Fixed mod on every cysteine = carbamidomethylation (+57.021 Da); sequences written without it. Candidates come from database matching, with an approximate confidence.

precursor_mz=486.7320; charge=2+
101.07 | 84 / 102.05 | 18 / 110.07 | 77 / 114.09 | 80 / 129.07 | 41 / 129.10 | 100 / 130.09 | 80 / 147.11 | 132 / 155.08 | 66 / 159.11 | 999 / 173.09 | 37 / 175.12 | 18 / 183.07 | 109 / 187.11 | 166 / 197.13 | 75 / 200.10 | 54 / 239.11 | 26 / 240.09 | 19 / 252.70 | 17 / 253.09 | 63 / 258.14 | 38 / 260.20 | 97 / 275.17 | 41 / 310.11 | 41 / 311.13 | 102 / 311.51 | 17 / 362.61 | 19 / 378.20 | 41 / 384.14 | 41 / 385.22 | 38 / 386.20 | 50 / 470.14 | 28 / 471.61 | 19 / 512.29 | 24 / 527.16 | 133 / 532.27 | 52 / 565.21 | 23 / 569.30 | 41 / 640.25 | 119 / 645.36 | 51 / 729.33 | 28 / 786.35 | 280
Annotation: y1 +K (147.11), y2 +L (260.20), y4 +HD (512.29), y5 +G (569.30), y6 +C (729.33), y7 +G (786.35), b2 +SV (187.11), y1-H2O (129.10), y1-NH3 (130.09), a2 (159.11), int HD (253.09), int GHD (310.11), int CGHD (470.14), immonium H (110.07)
Best match: SVGCGHDLK
Match confidence: 99%
PTMs: only the fixed ones
Elemental formula: C39H65N13O14S
Cleavages seen: 6 of 8
Order not fixed by the main ion series: S1-V2, H6-D7

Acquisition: Digestion enzyme: trypsin. The data come from Q Exactive. Where isotope peaks gave a fragment's charge, it was converted to its singly charged m/z.